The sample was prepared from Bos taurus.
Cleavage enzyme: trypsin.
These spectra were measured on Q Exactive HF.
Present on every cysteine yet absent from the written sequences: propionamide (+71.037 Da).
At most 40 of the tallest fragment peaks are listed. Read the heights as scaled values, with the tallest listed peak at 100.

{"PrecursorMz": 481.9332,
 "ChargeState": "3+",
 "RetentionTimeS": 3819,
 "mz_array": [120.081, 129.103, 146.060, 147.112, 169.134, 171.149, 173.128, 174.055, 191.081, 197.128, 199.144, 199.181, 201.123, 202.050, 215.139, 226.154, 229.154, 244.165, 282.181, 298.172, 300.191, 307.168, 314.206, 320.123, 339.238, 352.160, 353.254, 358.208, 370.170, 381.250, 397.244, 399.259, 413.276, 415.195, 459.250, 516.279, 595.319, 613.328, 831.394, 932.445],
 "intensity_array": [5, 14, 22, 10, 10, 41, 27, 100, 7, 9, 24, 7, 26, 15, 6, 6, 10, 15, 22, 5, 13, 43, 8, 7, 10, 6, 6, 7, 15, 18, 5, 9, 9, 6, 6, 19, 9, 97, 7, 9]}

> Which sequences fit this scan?
VVTVLTW[Dioxidation]PGTNPK
Confidence: 0.90

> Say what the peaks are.
147.112 (y(1)+) | 244.165 (y(2)+) | 358.208 (y(3)+) | 459.250 (y(4)+) | 516.279 (y(5)+) | 613.328 (y(6)+) | 307.168 (y(6)++) | 831.394 (y(7)+) | 932.445 (y(8)+) | 199.144 (b(2)+) | 300.191 (b(3)+) | 399.259 (b(4)+) | 129.103 (y(1)-H2O+) | 226.154 (y(2)-H2O+) | 595.319 (y(6)-H2O+) | 282.181 (b(3)-H2O+) | 381.250 (b(4)-H2O+) | 171.149 (a(2)+) | 173.128 (int. VT-CO) | 197.128 (int. LT-H2O) | 201.123 (int. VT) | 215.139 (int. LT) | 314.206 (int. TVL) | 320.123 (int. TW[Dioxidation]) | 370.170 (int. PGTN) | 413.276 (int. VTVL)

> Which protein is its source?
N-acyl-aliphatic-L-amino acid amidohydrolase (ACY1, F6REA4), residues 59 to 71.

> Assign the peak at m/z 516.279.
The ion y(5)+ gives the peak at m/z 516.279; it corresponds to the last 5 residues (GTNPK), charge 1+.